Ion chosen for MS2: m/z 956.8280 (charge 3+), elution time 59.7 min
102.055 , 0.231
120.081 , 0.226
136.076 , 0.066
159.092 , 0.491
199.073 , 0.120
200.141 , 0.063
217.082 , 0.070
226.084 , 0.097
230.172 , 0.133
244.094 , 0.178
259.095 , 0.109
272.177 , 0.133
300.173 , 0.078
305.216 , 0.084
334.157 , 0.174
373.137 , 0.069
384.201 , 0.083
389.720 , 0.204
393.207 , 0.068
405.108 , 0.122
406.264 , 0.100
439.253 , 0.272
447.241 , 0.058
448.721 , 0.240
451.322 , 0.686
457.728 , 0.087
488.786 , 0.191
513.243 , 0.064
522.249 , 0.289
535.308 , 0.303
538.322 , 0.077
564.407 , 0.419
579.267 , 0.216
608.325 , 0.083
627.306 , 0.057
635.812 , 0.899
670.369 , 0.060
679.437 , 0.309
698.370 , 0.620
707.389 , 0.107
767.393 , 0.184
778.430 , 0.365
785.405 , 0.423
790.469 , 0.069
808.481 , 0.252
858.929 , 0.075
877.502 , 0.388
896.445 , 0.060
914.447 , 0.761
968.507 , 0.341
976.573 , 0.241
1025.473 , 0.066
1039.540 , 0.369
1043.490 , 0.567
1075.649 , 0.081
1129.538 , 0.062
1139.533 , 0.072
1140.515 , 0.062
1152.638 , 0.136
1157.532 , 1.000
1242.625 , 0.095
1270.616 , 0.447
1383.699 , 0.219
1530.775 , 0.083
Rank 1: [+304.2071]-TEYSEENLLFWLAC[+57.0215]EDLK[+304.2071] 0.99
Modifications: a TMTpro tag on the N-terminus, carbamidomethylation on C14 and a TMTpro tag on K18; Theoretical neutral mass: 2867.4548 Da; Precursor mass error: +2.6 ppm; Matched intensity: 70%; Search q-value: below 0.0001; Protein's organism: Mus musculus
What each peak is: 102.06: immonium E; 120.08: immonium F; 136.08: immonium Y; 159.09: immonium W; 199.07: internal SE-H2O; 217.08: internal SE; 226.08: internal EN-H2O; 244.09: internal EN; 259.10: internal EE; 272.18: internal WL-CO; 300.17: internal WL; 305.22: intact tag; 334.16: internal FW; 373.14: internal EEN; 405.11: internal C[+57.0215]ED; 406.26: b1; 447.24: internal LFW; 451.32: y1; 535.31: b2; 564.41: y2; 670.37: a3; 679.44: y3; 698.37: b3; 767.39: b4-H2O; 785.41: b4; 790.47: y4-H2O; 808.48: y4; 896.45: b5-H2O; 914.45: b5; 968.51: y5; 1025.47: b6-H2O; 1039.54: y6; 1043.49: b6; 1129.54: a7; 1139.53: b7-H2O; 1140.52: b7-NH3; 1152.64: y7; 1157.53: b7; 1242.63: a8; 1270.62: b8; 1383.70: b9; 1530.78: b10

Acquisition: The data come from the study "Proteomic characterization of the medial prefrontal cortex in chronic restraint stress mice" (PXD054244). This one is from Mus musculus. Experimental condition: material: medial prefrontal cortex. Protease for the digest: trypsin. Run on Orbitrap Fusion Lumos.